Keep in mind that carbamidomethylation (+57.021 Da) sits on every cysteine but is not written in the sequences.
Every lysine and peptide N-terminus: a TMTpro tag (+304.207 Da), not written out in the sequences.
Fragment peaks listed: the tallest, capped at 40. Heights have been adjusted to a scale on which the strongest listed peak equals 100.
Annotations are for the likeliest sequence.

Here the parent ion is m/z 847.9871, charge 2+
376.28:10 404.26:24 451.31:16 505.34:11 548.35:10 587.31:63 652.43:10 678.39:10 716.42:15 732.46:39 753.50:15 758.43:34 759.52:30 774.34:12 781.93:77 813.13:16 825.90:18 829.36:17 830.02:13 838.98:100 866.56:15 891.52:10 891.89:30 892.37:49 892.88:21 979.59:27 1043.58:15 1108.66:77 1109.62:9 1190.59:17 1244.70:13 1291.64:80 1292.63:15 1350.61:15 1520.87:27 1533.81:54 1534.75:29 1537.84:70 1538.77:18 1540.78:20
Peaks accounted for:
376.28  a1
404.26  b1
505.34  b2
587.31  y5
652.43  b3
716.42  y6
753.50  b4
829.36  y7
838.98  precursor-H2O++
866.56  b5
979.59  b6
1043.58  y9
1108.66  b7
1109.62  b7 13C
1190.59  y10
1291.64  y11
1292.63  y11 13C
1520.87  b11
Peptide call: VTFTLIEPVTDR, secure
Modifications: only the fixed ones | Mass error: +1.3 ppm | Explained intensity: 48% | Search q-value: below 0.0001 | Protein match: 4-hydroxyphenylpyruvate dioxygenase (KY5_6719, A0A291QJN3) | Residues the ladder does not order: P8-D11

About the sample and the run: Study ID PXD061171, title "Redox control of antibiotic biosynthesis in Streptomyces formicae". Taxonomy: Streptomyces formicae. Recorded for this sample: material: whole-cell biomass; medium: SFM agar; time: 5 days growth. The sample was digested using trypsin. Recorded with CID fragmentation (instrument: Orbitrap Eclipse). MS2 resolution: low (0.5 m/z tolerance).